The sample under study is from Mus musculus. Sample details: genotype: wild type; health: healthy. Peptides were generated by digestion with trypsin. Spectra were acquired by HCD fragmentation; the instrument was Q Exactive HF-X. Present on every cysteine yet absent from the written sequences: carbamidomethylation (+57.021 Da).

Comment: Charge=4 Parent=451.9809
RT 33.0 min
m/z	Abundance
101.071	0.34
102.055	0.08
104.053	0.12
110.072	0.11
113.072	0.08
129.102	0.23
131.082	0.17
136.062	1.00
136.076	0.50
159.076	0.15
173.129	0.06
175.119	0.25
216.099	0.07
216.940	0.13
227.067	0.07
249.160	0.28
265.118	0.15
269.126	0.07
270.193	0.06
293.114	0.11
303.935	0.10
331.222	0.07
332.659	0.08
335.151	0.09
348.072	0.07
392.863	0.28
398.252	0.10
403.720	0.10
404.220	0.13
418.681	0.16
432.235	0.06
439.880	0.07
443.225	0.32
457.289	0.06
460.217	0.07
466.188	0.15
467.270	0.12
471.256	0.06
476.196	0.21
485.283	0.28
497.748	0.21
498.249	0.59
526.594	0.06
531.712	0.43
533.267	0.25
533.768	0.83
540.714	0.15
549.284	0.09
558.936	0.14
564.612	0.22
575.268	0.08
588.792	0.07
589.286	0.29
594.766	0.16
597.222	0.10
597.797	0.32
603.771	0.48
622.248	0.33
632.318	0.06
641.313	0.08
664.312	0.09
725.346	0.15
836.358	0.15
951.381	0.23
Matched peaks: 175.119 y1 +R, 335.151 y2 +C, 466.188 y3 +M, 597.222 y4 +M, 725.346 y11++, 526.594 y12+++ +K, 564.612 y13+++ +N, 471.256 b4, 101.071 imm. Q, 102.055 imm. E, 104.053 imm. M
Candidate: INKDEKRPVQMMCR
Assignment confidence: good, 90%
PTMs: only the fixed ones
Molecular formula: C73H129N25O22S3
Mass error: +2.1 ppm
Matched intensity: 13%
Bond coverage: 8 of 13
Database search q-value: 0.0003
Source protein: Leukocyte elastase inhibitor (Serpinb9, O08797)
Position in protein: 187-200
Precursor neutral mass: 1803.894 Da
Residues the ladder does not order: E5-Q10
Looks chimeric with: IYEDGDDDMKR, 3+, precursor 452.86. Ions: 549.284 y4, 664.312 y5, 836.358 y7, 951.381 y8